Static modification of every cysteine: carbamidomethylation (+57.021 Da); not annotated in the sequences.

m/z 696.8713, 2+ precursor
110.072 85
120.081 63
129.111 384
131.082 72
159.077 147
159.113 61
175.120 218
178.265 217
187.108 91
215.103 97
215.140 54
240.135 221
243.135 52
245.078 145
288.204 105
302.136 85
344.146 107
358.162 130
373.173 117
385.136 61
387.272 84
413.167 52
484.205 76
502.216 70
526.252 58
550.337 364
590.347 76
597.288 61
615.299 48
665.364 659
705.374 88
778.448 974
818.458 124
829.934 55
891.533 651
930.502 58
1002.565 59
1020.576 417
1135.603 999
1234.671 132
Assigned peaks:
1135.603  y9
778.448  y6
665.364  y5
891.533  y7
1020.576  y8
550.337  y4
240.135  b3-H2O
175.120  y1
159.077  b2
245.078  internal-DE
1234.671  y10
358.162  internal-DEL
373.173  b4
344.146  internal-VDE
288.204  y2
215.103  internal-VD
187.108  internal-SV
302.136  internal-SVD
387.272  y3
484.205  b5-H2O
131.082  a2
502.216  b5
159.113  internal-SV-CO
597.288  b6-H2O
1002.565  y8-H2O
215.140  internal-EL-CO
243.135  internal-EL
615.299  b6
Best match: ASVDELIDYVIR
Confidence: firm
Modifications: none
Elemental formula: C62H101N15O21
Theoretical neutral mass: 1391.7296 Da
Precursor mass error: -1.1 ppm
Matched intensity: 83%
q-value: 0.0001
Protein match: Transcriptional regulator protein, TetR family (RHE_CH03689, Q2K3Z2)
Species: Rhizobium etli
Residues the ladder does not order: A1-S2

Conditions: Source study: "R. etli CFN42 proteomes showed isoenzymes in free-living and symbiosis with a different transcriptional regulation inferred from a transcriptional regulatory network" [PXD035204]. The sample was taken from Rhizobium etli CFN 42. Proteins were proteolysed with trypsin. MS instrument: LTQ | fragmentation: HCD.